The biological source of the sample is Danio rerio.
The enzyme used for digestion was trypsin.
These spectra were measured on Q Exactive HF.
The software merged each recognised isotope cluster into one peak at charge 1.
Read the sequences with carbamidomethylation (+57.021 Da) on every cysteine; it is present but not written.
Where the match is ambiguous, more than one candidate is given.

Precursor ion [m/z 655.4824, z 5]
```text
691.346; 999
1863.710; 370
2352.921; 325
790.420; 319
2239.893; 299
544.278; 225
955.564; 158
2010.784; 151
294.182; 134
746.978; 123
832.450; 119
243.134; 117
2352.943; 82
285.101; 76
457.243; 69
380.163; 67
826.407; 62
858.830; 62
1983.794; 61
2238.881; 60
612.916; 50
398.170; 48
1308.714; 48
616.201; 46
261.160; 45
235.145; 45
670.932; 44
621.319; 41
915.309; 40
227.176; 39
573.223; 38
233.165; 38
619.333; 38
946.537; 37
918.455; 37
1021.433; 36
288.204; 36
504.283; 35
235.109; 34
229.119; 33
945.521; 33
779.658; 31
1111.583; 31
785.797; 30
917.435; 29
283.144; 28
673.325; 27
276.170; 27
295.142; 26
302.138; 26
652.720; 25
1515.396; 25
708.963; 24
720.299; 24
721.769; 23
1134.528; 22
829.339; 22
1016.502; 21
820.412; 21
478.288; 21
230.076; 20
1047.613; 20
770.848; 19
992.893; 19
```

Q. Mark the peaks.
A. y2+ +FK at 294.182, y3+ +Y at 457.243, y4+ +S at 544.278, y5+ +F at 691.346, y6+ +V at 790.420, b2+ +M(+15.99)H at 285.101, b5+ +SED at 616.201, b8+ +SPD at 915.309, b14++ at 858.830, b15+ +F at 1863.710, b16+ +F at 2010.784, b16+++ at 670.932, b18+ +LD at 2238.881, b18+++ at 746.978, b19+ +N at 2352.943, y2-H2O+ at 276.170, y5-H2O+ at 673.325, internal LD at 229.119, internal DN at 230.076, internal FL-CO at 233.165, internal FS at 235.109, internal FL at 261.160, internal FF at 295.142, internal FSY-H2O at 380.163, internal FSY at 398.170

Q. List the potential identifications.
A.
1. M(+15.99)HSEDSPDHHDHQFFFLDNMVFSYFK - confident